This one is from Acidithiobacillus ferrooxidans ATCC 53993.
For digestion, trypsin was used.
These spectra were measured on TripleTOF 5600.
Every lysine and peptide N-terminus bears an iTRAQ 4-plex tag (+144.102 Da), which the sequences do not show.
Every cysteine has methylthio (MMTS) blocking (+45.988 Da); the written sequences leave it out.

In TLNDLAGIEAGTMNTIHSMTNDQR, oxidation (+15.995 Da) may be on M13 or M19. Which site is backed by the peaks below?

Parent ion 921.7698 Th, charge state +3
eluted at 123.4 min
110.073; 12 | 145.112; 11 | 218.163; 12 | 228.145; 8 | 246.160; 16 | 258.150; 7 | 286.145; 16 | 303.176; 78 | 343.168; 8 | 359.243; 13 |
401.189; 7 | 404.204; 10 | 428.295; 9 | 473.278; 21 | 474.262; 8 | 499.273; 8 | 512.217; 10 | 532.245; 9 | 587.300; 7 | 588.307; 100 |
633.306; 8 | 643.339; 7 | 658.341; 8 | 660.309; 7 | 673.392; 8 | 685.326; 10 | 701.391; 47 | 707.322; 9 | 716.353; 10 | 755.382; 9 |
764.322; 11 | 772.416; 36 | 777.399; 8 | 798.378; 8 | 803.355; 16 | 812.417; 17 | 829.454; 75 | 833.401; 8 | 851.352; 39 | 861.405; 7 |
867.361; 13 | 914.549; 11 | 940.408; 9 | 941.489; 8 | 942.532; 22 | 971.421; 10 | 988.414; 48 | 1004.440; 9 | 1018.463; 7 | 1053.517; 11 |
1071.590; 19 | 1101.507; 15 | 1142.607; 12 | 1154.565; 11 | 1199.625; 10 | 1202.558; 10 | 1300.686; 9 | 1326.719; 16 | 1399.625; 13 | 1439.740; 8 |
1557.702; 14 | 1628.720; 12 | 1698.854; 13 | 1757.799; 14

The site is M13, and the peptide is written TLNDLAGIEAGTM(ox)NTIHSMTNDQR. y7 at 851.352, y8 at 988.414 and y9 at 1101.507: consistent with M13, not with M19.

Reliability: confident, 99%
Assigned peaks:
* 303.176 = y2
* 532.245 = y4
* 633.306 = y5
* 764.322 = y6
* 851.352 = y7
* 988.414 = y8
* 1101.507 = y9
* 1202.558 = y10
* 246.160 = b1
* 359.243 = b2
* 473.278 = b3
* 588.307 = b4
* 701.391 = b5
* 772.416 = b6
* 829.454 = b7
* 942.532 = b8
* 1071.590 = b9
* 1142.607 = b10
* 1199.625 = b11
* 1300.686 = b12
* 286.145 = y2-NH3
* 1399.625 = y12-CH4SO
* 1557.702 = y14-CH4SO
* 812.417 = b7-NH3
* 218.163 = a1
* 673.392 = a5
* 110.073 = H immonium